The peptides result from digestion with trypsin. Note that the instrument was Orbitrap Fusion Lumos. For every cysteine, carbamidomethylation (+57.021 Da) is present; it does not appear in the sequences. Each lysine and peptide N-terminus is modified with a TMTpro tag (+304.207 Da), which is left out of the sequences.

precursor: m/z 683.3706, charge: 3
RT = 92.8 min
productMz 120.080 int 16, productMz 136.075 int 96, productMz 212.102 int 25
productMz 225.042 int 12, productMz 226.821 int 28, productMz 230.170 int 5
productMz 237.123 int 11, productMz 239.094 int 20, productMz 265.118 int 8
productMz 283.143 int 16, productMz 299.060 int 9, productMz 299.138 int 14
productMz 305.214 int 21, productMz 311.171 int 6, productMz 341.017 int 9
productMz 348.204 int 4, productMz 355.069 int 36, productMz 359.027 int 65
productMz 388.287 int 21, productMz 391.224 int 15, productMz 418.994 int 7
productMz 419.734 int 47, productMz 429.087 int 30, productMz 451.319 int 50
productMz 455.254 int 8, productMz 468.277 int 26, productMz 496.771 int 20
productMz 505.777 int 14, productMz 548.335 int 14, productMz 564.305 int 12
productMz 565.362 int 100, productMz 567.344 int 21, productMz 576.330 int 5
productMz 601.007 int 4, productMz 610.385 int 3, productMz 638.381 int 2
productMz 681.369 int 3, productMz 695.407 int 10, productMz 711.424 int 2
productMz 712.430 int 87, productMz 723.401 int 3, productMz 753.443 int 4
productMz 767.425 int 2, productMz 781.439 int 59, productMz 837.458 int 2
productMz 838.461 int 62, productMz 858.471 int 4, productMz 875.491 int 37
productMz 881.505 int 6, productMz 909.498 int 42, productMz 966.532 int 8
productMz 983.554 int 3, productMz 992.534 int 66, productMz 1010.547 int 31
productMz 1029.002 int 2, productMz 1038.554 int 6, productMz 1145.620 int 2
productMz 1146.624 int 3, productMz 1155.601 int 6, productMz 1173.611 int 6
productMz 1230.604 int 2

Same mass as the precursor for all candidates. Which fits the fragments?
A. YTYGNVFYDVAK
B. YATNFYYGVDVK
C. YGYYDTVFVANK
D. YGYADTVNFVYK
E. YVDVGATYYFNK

Which one? E, YVDVGATYYFNK.

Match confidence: 99%
What each peak is:
565.362 y2
136.075 imm(Y)
712.430 y3
992.534 b7-H2O
838.461 b5
781.439 b4
451.319 y1
909.498 b6
875.491 y4
1010.547 b7
468.277 b1
567.344 b2
305.214 whole tag
120.080 imm(F)
548.335 y2-NH3
237.123 int. TY-CO
695.407 y3-NH3
265.118 int. TY
1038.554 y5
881.505 a6
1155.601 b8-H2O
1173.611 b8
858.471 y4-NH3
348.204 y3-NH3(2+)
753.443 a4
1146.624 a8 13C
1145.620 a8